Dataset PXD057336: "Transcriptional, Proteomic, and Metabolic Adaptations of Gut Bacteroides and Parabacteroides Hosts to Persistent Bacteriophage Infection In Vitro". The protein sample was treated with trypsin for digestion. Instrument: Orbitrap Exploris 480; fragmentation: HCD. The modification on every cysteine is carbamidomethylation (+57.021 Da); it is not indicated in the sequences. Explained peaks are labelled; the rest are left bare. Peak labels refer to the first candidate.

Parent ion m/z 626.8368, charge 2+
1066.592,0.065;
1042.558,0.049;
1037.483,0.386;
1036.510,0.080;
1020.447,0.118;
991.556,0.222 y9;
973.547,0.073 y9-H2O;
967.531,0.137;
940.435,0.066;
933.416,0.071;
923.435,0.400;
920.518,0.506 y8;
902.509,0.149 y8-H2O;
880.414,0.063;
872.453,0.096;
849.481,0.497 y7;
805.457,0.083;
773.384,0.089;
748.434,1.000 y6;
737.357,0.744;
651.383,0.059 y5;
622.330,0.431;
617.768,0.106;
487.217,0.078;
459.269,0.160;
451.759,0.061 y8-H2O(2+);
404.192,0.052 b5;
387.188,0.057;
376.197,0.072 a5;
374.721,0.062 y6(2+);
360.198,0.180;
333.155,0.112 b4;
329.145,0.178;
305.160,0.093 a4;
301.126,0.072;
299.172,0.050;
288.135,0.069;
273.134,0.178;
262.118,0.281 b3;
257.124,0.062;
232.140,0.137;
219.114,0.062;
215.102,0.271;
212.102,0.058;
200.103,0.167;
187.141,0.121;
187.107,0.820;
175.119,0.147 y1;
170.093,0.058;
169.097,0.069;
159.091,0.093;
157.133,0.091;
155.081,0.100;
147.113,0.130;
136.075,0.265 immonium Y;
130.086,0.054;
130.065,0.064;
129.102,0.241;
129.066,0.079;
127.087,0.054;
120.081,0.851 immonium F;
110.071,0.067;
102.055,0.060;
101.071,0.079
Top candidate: GGFAATPYVITR
Conf.: 99%
Lower-ranked matches: none in contention
PTMs: none; Theoretical neutral mass: 1251.6612 Da; Share of listed intensity explained: 39%; Precursor neutral mass: 1251.659 Da; Order taken from the database: G1-F3, Y8-T11
Probably co-isolated: DVNWDYVQGR, charge 2, m/z 626.29; its peaks: b2 = 215.102; y2 = 232.140; b3 = 329.145; y3 = 360.198; y4 = 459.269; y5 = 622.330; y6 = 737.357; y7 = 923.435; b8 = 1020.447; y8 = 1037.483